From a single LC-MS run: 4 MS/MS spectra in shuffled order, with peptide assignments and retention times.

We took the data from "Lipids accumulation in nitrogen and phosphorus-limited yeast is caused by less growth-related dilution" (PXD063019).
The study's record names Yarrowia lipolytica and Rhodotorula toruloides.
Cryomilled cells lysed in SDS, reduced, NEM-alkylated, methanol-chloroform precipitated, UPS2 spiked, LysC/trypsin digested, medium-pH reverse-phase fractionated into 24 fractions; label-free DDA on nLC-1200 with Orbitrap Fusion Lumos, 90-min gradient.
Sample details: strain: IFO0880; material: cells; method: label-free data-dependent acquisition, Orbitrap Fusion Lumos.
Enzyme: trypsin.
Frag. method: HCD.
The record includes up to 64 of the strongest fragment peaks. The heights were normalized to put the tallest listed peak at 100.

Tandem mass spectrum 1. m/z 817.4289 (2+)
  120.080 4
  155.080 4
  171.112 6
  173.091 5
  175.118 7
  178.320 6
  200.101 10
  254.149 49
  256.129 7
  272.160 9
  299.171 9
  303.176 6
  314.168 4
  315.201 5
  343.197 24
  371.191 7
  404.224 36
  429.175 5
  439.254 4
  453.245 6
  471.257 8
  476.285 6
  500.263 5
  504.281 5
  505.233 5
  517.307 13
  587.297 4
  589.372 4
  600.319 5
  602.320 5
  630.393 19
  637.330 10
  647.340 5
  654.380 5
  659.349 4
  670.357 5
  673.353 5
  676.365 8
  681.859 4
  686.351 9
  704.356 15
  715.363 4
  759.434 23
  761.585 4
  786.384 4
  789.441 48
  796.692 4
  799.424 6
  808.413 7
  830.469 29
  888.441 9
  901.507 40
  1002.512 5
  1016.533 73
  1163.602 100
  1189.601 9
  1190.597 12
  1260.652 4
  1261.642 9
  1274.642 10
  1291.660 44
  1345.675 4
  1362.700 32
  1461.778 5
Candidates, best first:
1. ATVAQFDAAELITQR (confidence 0.99)
Annotated peaks:
  1163.602 y10
  1016.533 y9
  254.149 b3-H2O
  1291.660 y11
  901.507 y8
  404.224 y3
  1362.700 y12
  830.469 y7
  343.197 b4
  759.434 y6
  630.393 y5
  517.307 y4
  1274.642 y11-NH3
  637.330 y11-H2O++
  200.101 int. AQ
  299.171 int. VAQ
  272.160 b3
  471.257 b5
  175.118 y1
  303.176 y2
  171.112 int. VA
  453.245 b5-H2O
  315.201 a4
  1461.778 y13
  173.091 b2
  500.263 y9-NH3++
  600.319 b6-H2O
  155.080 b2-H2O
  314.168 int. AEL
  1345.675 y12-NH3
  681.859 y12++
  120.080 immonium F
Recorded at 74.7 min

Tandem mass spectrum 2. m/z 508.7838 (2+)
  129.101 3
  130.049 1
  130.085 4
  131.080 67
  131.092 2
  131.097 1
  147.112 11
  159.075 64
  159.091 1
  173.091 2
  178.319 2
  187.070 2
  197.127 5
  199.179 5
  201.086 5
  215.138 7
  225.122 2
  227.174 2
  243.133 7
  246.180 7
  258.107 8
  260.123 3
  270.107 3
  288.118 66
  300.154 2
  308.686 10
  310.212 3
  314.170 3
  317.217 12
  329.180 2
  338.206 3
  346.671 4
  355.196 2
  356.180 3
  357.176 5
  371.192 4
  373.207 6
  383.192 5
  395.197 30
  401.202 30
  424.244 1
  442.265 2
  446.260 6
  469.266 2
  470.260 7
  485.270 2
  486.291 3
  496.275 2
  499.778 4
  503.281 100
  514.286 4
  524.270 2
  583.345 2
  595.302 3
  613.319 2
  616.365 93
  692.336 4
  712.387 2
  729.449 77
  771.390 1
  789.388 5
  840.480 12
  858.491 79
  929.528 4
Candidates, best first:
1. SAELIGEAVK (confidence 0.99)
Annotated peaks:
  503.281 y5
  616.365 y6
  858.491 y8
  729.449 y7
  131.080 a2
  288.118 b3
  159.075 b2
  401.202 b4
  317.217 y3
  840.480 y8-H2O
  147.112 y1
  308.686 y6++
  258.107 int. GEA
  246.180 y2
  215.138 int. EL-CO
  243.133 int. EL
  373.207 a4
  446.260 y4
  357.176 int. GEAV
  201.086 int. AE
  383.192 b4-H2O
  199.179 int. LI-CO
  514.286 b5
  371.192 int. IGEA
  499.778 p-H2O++
  130.085 y1-NH3
  929.528 y9
  314.170 int. AEL
  270.107 b3-H2O
  486.291 a5
  260.123 a3
  129.101 y1-H2O
  300.154 int. IGE
  225.122 int. EL-H2O
  173.091 int. AE-CO
  227.174 int. LI
  187.070 int. GE
  496.275 b5-H2O
  485.270 y5-H2O
  771.390 b8
Recorded at 41.5 min

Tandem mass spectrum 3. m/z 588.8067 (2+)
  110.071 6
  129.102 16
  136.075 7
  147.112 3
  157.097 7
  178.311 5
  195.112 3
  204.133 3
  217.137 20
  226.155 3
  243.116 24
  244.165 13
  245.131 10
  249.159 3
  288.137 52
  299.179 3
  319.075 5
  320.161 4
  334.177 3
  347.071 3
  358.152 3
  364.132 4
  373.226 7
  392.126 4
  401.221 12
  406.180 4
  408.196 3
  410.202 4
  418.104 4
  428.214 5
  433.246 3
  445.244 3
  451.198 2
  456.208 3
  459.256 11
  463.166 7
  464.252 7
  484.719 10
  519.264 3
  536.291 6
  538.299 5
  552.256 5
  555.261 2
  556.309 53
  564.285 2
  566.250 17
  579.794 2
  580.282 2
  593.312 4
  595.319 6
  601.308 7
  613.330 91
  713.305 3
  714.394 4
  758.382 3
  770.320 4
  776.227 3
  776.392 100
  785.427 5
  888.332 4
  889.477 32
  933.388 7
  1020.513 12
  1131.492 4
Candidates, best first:
1. GVMLYGPPGTGK (confidence 0.99)
Annotated peaks:
  776.392 y8
  613.330 y7
  556.309 y6
  288.137 b3
  889.477 y9
  217.137 int. ML-CO
  129.102 a2
  401.221 b4
  1020.513 y10
  459.256 y5
  245.131 int. ML
  373.226 a4
  136.075 immonium Y
  157.097 b2
  595.319 y7-H2O
  536.291 a5
  538.299 y6-H2O
  410.202 int. PPGTG
  334.177 int. LYG
  758.382 y8-H2O
  408.196 int. MLY
  147.112 y1
  445.244 y9++
  204.133 y2
  195.112 int. PP
  564.285 b5
Apparently also in the isolation window: C[Nethylmaleimide]YALHGYPK (2+), giving y2 244.165, b2 392.126, b3 463.166, y4 464.252, y5 601.308, b5 713.305, y6 714.394, y7 785.427, b7 933.388
Recorded at 48.0 min

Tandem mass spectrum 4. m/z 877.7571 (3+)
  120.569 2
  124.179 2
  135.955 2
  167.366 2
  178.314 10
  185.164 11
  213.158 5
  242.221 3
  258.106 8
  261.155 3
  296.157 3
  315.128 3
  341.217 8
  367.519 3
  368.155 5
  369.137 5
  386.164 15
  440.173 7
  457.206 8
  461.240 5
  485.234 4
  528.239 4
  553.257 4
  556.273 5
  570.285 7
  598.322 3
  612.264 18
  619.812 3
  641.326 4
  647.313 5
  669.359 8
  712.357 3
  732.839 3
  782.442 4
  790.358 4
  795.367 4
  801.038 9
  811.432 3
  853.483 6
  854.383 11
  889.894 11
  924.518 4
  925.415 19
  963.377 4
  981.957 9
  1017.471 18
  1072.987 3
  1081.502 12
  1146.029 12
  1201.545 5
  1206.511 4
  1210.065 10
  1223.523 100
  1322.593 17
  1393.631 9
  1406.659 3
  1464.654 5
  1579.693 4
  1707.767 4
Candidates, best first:
1. LVQEQALAAGADAAVPC[Nethylmaleimide]NHWAEGGK (confidence 0.99)
Annotated peaks:
  1223.523 y10
  925.415 y18++
  612.264 y10++
  1017.471 y20++
  1322.593 y11
  386.164 int. QEQ
  1146.029 y22++
  1081.502 y21++
  889.894 y17++
  185.164 a2
  854.383 y16++
  1210.065 y23++
  981.957 y19++
  1393.631 y12
  341.217 b3
  669.359 b6
  258.106 int. QE
  457.206 int. QEQA
  853.483 b8
  1201.545 y23-NH3++
  368.155 int. QEQ-H2O
  213.158 b2
  461.240 y5
  1464.654 y13
  647.313 y6
  1707.767 y16
  924.518 b9
  485.234 int. VQEQ
  1579.693 y14
  790.358 y14++
  1206.511 y10-NH3
  782.442 b7
  1072.987 y21-NH3++
  315.128 int. AGAD
  261.155 y3
  732.839 y13++
  598.322 b5
Recorded at 64.7 min